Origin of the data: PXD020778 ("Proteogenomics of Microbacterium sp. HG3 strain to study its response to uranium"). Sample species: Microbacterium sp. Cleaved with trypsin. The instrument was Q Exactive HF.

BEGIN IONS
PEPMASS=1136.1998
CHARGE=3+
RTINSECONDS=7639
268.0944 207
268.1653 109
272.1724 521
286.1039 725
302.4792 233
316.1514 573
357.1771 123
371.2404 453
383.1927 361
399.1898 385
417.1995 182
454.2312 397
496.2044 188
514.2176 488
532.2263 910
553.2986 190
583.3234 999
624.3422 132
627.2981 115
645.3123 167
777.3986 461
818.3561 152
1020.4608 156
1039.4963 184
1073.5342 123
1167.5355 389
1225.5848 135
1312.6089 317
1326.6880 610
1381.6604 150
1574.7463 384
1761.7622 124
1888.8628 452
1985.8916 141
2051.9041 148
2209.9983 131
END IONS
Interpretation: DTSLDIPGIDAVASYGAADYVSWFDGHPDVPR - possible, 45%; DTSLDLPGIDAVASYGAADYVSWFDGHPDVPR - possible, 45%
Assigned peaks under the best match:
| m/z | ion |
|---|---|
| 268.1653 | int IPG |
| 272.1724 | y2 |
| 286.1039 | b3-H2O |
| 316.1514 | int SLD |
| 357.1771 | int GIDA |
| 371.2404 | y3 |
| 383.1927 | int DIPG |
| 399.1898 | b4-H2O |
| 417.1995 | b4 |
| 454.2312 | int PGIDA |
| 514.2176 | b5-H2O |
| 532.2263 | b5 |
| 553.2986 | int PGIDAV |
| 583.3234 | y5 |
| 627.2981 | b6-H2O |
| 645.3123 | b6 |
| 777.3986 | y7 |
| 1039.4963 | y9 |
| 1225.5848 | y10 |
| 1312.6089 | y11 |
| 1381.6604 | y26²⁺ |
| 1574.7463 | y13 |
| 1888.8628 | y17 |
| 2209.9983 | y20 |